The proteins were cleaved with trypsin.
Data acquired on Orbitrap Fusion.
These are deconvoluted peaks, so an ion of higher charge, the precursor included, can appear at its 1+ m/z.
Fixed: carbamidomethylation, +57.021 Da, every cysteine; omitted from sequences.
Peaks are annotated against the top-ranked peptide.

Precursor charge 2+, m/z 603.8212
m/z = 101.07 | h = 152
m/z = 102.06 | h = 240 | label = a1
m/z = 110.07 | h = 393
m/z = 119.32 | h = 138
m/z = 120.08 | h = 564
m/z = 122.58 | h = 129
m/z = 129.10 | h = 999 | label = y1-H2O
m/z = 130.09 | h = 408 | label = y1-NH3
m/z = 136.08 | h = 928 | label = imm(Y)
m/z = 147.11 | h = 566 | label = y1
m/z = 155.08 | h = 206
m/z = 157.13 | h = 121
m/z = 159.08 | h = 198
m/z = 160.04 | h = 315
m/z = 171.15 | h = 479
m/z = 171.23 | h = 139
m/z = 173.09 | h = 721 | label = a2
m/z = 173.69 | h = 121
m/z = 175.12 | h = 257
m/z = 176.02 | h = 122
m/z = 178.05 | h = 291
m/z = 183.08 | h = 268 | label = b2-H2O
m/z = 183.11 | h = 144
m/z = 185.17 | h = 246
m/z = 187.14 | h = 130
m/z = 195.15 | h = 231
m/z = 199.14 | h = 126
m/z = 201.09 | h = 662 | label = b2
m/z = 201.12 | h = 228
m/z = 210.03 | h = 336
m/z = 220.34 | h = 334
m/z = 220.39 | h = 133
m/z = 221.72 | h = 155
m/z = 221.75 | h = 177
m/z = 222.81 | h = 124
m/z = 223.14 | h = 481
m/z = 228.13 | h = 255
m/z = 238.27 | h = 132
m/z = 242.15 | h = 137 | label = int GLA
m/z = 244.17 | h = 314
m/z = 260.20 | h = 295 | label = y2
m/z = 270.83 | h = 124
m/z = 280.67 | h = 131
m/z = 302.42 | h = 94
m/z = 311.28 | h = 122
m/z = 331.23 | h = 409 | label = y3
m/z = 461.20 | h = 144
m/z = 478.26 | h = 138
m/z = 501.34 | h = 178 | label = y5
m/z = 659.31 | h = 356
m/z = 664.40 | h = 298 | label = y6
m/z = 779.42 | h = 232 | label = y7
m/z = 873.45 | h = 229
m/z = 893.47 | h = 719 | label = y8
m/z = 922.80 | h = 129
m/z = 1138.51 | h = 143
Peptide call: EALNDYGLAIK
P(correct): 99%
Mods: none
Bonds covered: 8 of 10
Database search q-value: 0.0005
Measured neutral mass: 1205.628 Da
Residues the ladder does not order: E1-A2, G7-L8